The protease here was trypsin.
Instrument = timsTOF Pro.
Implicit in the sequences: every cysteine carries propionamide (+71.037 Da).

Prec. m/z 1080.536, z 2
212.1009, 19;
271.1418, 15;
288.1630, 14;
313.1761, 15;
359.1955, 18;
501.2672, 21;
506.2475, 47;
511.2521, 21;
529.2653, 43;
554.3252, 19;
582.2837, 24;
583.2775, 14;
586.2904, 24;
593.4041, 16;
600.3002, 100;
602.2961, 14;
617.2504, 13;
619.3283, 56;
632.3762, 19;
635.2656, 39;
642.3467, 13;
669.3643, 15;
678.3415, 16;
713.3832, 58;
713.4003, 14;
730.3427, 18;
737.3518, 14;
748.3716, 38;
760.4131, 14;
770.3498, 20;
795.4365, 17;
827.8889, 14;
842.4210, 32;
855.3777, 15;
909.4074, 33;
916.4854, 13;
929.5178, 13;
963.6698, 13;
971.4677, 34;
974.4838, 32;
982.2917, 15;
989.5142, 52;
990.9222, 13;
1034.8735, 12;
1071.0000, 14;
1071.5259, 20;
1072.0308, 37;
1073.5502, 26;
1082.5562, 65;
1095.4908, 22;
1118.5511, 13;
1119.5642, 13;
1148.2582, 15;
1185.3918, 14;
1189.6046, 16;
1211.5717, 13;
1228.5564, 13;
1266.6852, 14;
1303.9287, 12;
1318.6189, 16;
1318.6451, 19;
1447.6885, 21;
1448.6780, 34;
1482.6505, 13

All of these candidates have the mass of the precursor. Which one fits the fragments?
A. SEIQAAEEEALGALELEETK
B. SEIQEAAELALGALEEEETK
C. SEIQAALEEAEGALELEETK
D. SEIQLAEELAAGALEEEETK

C
Ion types: b and y; matched: 7 for A, 4 for B, 14 for C and 2 for D.

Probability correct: 99%
Labelled peaks: 271.1418 is internal-QAA; 359.1955 is y3-H2O; 501.2672 is a5; 506.2475 is y4; 511.2521 is b5-H2O; 529.2653 is b5; 582.2837 is b6-H2O; 583.2775 is b6-NH3; 586.2904 is y11-H2O++; 600.3002 is b6; 602.2961 is y5-NH3; 619.3283 is y5; 713.3832 is b7; 748.3716 is y6; 842.4210 is b8; 971.4677 is b9; 989.5142 is y9; 1071.5259 is p-H2O++; 1072.0308 is p-NH3++; 1118.5511 is y10; 1119.5642 is y10 iso1; 1189.6046 is y11; 1228.5564 is b12; 1318.6451 is y12; 1447.6885 is y13